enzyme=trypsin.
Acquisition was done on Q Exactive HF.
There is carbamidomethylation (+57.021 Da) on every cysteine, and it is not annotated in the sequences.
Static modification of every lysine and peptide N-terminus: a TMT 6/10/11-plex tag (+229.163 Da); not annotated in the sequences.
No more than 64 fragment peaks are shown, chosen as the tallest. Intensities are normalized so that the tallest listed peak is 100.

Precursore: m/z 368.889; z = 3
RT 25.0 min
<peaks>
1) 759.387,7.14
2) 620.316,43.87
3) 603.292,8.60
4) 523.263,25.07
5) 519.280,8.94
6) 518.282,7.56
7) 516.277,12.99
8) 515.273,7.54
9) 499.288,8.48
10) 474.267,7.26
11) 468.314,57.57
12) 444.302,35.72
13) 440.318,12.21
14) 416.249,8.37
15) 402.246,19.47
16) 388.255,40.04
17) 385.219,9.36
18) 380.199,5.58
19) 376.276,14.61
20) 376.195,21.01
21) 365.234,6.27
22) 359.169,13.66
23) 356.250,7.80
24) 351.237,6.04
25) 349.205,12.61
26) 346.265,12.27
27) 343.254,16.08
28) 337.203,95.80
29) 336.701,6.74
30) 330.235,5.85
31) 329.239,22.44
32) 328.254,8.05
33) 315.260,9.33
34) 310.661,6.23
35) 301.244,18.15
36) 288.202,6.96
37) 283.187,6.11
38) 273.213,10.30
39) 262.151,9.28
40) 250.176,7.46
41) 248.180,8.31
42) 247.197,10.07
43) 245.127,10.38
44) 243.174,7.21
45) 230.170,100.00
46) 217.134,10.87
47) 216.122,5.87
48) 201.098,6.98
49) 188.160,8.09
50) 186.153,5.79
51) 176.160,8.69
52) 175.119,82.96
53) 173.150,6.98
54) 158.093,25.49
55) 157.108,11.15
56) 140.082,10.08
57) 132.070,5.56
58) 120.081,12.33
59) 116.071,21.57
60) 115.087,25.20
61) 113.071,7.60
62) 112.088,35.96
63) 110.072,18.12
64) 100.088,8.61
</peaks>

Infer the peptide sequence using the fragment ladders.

With m/z 368.889 and charge 3+, the precursor has a neutral mass of 1103.645 Da.

y fragments, read from the C-terminus, starting with one water and one proton (19.018):
y1 175.119: +156.101 = R
y2 262.151: +87.032 = S
y3 376.195: +114.044 = N
y4 523.263: +147.068 = F
y5 620.316: +97.053 = P
From the final y ion to the full peptide (MH+): 484.34 = perhaps R + V, after taking off the terminal +229.16 (order unknown)

That gives <484.34>PFNSR; these steps do not settle the rest.

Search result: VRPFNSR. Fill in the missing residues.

484.34: [+229.1629]-VR, 484.332 by calculation
Its calculated mass is 1103.640 Da, and the precursor gives 1103.645.

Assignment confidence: high, 99%
Explained peaks:
112.088 immonium R-NH3
120.081 immonium F
157.108 y1-H2O
158.093 y1-NH3
175.119 y1
230.170 intact tag
243.174 b2++
245.127 y2-NH3
262.151 y2
283.187 b3-NH3++
301.244 a1
310.661 y5++
329.239 b1
359.169 y3-NH3
365.234 b4++
376.195 y3
380.199 y6-NH3++
468.314 b2-NH3
515.273 int. RPFN
523.263 y4
603.292 y5-NH3
620.316 y5
759.387 y6-NH3